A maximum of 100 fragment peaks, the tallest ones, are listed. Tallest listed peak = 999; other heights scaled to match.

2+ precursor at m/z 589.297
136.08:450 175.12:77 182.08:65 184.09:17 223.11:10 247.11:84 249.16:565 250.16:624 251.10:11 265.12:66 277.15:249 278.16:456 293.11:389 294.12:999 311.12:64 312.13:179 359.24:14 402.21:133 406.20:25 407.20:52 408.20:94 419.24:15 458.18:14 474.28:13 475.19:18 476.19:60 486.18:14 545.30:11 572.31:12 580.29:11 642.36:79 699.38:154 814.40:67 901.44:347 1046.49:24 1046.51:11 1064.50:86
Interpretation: IYSDGPGEALR
Posterior probability: 0.99
Next best: -
Elemental formula: C51H80N14O18; Cleavages seen: 8 of 10; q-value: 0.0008; Protein: ATP-dependent RNA helicase DDX3X (DDX3X, O00571); Species: Homo sapiens; Neutral mass: 1176.579 Da; Peptide ends: one end was not made by the enzyme; Order not fixed by the main ion series: G7-E8, A9-L10
Ion assignments:
| m/z | ion |
|---|---|
| 136.08 | immonium Y |
| 175.12 | y1+ |
| 249.16 | a2+ |
| 277.15 | b2+ |
| 359.24 | y3+ |
| 545.30 | y5+ |
| 580.29 | prec-H2O++ |
| 642.36 | y6+ |
| 699.38 | y7+ |
| 814.40 | y8+ |
| 901.44 | y9+ |
| 1046.49 | y10-H2O+ |
| 1064.50 | y10+ |

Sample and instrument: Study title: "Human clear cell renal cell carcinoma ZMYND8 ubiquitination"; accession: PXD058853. Material from Homo sapiens was analysed. Sample details: strain: HEK293T; material: cell lysate immunoprecipitate; genotype: overexpression of tagged ZMYND8, ubiquitin and SPOP. Protein digestion was performed with trypsin. The mass spectrometer was LTQ Orbitrap Elite. The peak lists were processed by MaxQuant, which moves fragments of known charge to their 1+ m/z.